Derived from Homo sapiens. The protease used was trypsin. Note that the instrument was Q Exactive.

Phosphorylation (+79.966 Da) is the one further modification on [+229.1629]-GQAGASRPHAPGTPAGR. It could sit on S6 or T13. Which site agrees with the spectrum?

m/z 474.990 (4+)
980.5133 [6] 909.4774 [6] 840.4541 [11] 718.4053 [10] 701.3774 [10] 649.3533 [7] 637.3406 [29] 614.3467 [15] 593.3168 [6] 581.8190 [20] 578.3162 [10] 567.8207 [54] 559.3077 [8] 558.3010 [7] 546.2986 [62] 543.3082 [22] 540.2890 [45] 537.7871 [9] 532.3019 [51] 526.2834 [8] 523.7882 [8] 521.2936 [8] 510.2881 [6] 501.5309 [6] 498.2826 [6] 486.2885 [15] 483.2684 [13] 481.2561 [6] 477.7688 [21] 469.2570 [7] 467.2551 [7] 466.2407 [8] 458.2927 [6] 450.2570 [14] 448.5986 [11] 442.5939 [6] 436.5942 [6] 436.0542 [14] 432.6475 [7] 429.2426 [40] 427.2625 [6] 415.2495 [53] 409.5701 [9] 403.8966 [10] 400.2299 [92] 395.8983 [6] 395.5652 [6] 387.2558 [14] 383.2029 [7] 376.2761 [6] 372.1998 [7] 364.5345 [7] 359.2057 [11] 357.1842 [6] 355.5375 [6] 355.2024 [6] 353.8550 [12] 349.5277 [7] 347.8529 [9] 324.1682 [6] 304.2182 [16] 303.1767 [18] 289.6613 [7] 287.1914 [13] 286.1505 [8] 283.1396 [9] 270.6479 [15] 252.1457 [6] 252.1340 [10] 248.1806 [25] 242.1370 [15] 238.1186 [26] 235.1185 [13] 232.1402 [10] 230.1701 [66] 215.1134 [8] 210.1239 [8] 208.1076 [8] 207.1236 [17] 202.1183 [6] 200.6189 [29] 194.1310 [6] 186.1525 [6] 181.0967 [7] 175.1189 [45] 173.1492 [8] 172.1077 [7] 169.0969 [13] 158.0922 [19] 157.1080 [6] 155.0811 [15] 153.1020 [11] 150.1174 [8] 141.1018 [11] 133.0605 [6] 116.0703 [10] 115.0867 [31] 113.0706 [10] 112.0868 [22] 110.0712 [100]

b7++ at 429.2426, b8++ at 477.7688 and b9++ at 546.2986 will fit T13 but will not fit S6. T13 is the modified position, so the peptide reads [+229.1629]-GQAGASRPHAPGT[+79.9663]PAGR.

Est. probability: 99%
What each peak is: 110.0712 imm(H), 112.0868 imm(R-NH3), 141.1018 AP-CO internal, 155.0811 PG internal, 157.1080 y1-H2O, 158.0922 y1-NH3, 169.0969 AP internal, 175.1189 y1, 200.6189 y4++, 207.1236 PH-CO internal, 215.1134 y2-NH3, 230.1701 intact tag, 232.1402 y2, 235.1185 PH internal, 242.1370 y5-H3PO4++, 270.6479 y6-H3PO4++, 286.1505 y3-NH3, 287.1914 b1, 303.1767 y3, 364.5345 b9+++, 372.1998 GASR internal, 383.2029 y4-NH3, 387.2558 a2, 400.2299 y4, 415.2495 b2, 429.2426 b7++, 458.2927 a3, 469.2570 b3-NH3, 477.7688 b8++, 483.2684 y5-H3PO4, 486.2885 b3, 526.2834 b4-NH3, 537.7871 b9-NH3++, 540.2890 y6-H3PO4, 543.3082 b4, 546.2986 b9++, 581.8190 b10++, 593.3168 y12-H3PO4++, 614.3467 b5, 637.3406 y7-H3PO4, 701.3774 b6, 840.4541 b7-NH3